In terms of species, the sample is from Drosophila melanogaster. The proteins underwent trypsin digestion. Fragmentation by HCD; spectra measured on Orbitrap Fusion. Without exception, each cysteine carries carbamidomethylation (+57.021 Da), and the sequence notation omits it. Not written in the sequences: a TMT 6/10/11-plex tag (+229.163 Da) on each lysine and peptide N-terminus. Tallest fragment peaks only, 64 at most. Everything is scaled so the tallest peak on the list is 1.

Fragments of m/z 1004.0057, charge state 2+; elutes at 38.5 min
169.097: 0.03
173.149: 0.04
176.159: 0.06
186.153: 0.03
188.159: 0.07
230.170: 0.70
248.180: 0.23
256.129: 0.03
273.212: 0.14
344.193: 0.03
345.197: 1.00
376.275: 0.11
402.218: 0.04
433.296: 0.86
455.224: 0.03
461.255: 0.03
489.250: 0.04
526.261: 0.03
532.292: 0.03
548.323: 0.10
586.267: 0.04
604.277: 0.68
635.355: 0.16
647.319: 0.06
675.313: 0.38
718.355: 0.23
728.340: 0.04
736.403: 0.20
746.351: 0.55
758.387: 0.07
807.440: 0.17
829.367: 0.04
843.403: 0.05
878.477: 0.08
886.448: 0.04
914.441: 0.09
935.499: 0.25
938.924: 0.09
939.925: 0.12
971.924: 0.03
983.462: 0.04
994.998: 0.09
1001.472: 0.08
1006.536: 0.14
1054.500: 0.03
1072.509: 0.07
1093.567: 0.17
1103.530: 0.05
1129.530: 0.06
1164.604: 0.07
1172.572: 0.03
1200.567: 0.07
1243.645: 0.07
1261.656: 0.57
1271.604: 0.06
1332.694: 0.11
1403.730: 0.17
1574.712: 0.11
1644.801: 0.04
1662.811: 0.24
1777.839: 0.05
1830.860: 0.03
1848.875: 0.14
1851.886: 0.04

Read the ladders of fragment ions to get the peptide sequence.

The precursor's neutral mass is 2005.997 Da, given m/z 1004.0057 and charge 2+.

Here is the y series, read from the C-terminus and starting from water plus a proton (19.018):
y1 376.275: +357.257 = K(+229.16)
y2 433.296: +57.021 = G
y3 548.323: +115.027 = D
y4 635.355: +87.032 = S
y5 736.403: +101.048 = T
y6 807.440: +71.037 = A
y7 878.477: +71.037 = A
y8 935.499: +57.022 = G
y9 1006.536: +71.037 = A
y10 1093.567: +87.031 = S
y11 1164.604: +71.037 = A
y12 1261.656: +97.052 = P
y13 1332.694: +71.038 = A
y14 1403.730: +71.036 = A
y(n) 1662.811: +259.081 = a gap that may be C(+57.02) + V, or M + Q (this step gives no order)
How far from the last y ion to MH+? 344.19 = possibly D, after taking off the terminal +229.16

Start at 1.007 (a proton) and follow the b series from the N-terminus:
b1 345.197: +344.190 = possibly D, after taking off the terminal +229.16
b2 402.218: +57.021 = G
b3 489.250: +87.032 = S
b4 604.277: +115.027 = D
b5 675.313: +71.036 = A
b6 746.351: +71.038 = A
b7 843.403: +97.052 = P
b8 914.441: +71.038 = A
b9 1001.472: +87.031 = S
b10 1072.509: +71.037 = A
b11 1129.530: +57.021 = G
b12 1200.567: +71.037 = A
b13 1271.604: +71.037 = A
b(n) 1574.712: +303.108 = residues not identified by this step
End of the b ladder to MH+ - H2O: 414.28 = a gap that may be G + K(+229.16) (this step gives no order)

Putting the steps together: (344.190 Da)GSDAAPASAGAATSDGK. This is not a full sequence.

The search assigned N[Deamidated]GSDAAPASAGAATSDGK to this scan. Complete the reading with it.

Gap 344.190 -> [TMT6plex]-N[Deamidated] (344.190)
Total: 2005.996 Da calculated, 2005.997 Da from the precursor.

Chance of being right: 0.99
Annotated peaks: 169.097 int(AP), 230.170 whole tag, 256.129 int(PAS), 345.197 b1, 376.275 y1, 402.218 b2, 433.296 y2, 455.224 int(PASAGA), 461.255 a3, 489.250 b3, 548.323 y3, 586.267 b4-18, 604.277 b4, 635.355 y4, 647.319 a5, 675.313 b5, 718.355 a6, 728.340 b6-18, 736.403 y5, 746.351 b6, 807.440 y6, 843.403 b7, 878.477 y7, 886.448 a8, 914.441 b8, 935.499 y8, 983.462 b9-18, 994.998 precursor-18(2+), 1001.472 b9, 1006.536 y9, 1054.500 b10-18, 1072.509 b10, 1093.567 y10, 1129.530 b11, 1164.604 y11, 1172.572 a12, 1200.567 b12, 1243.645 y12-18, 1261.656 y12, 1271.604 b13, 1332.694 y13, 1403.730 y14, 1574.712 b16, 1644.801 y17-18, 1662.811 y17